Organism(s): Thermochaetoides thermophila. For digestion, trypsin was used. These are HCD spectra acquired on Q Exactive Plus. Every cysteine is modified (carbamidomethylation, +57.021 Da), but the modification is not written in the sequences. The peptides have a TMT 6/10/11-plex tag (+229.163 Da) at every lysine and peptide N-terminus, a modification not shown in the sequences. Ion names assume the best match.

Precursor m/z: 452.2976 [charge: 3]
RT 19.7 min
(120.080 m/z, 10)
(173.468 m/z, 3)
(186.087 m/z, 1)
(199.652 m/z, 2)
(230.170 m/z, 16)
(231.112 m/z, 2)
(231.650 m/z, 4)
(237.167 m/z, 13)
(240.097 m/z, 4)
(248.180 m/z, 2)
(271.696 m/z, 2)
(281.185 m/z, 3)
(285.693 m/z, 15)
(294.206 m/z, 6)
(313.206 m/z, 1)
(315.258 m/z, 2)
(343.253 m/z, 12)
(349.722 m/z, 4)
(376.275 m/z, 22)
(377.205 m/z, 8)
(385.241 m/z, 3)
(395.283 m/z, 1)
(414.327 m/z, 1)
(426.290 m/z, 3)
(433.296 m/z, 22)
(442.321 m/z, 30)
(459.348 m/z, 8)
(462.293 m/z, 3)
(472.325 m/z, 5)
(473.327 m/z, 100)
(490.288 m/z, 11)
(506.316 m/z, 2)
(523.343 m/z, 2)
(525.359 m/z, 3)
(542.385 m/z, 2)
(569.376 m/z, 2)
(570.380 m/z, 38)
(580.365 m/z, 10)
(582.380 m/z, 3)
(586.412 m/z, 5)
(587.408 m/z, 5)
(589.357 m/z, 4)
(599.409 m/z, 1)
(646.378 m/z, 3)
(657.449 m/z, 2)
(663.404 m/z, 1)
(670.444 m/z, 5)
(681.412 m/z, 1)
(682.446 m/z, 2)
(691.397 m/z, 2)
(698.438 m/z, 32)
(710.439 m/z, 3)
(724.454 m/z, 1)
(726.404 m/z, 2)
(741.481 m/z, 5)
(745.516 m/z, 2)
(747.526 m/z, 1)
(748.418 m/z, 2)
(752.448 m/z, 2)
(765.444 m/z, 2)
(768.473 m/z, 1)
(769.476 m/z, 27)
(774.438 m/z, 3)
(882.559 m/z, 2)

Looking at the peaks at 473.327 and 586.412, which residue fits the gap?
Gap 113.085: leucine or isoleucine (L/I), residue mass 113.084.

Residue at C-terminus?
Lysine, symbol K.

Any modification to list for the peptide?
Nope.

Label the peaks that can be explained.
  376.275 y1 +K
  473.327 y2 +P
  237.167 y2 2+
  586.412 y3 +L
  657.449 y4 +A
  343.253 b1 +L
  442.321 b2 +V
  570.380 b3 +Q
  698.438 b4 +Q
  769.476 b5 +A
  882.559 b6 +L
  768.473 y5-NH3
  681.412 b4-NH3
  752.448 b5-NH3
  315.258 a1
  414.327 a2
  542.385 a3
  670.444 a4
  741.481 a5
  230.170 whole tag

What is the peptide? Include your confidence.
LVQQALPK (prob. 99%)

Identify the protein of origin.
5-methyltetrahydropteroyltriglutamate-homocysteine S-methyltransferase-like protein (CTHT_0007760, G0RYS8, Chaetomium thermophilum), residues 137 to 144.

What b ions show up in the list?
b1, b2, b3, b4, b5 and b6.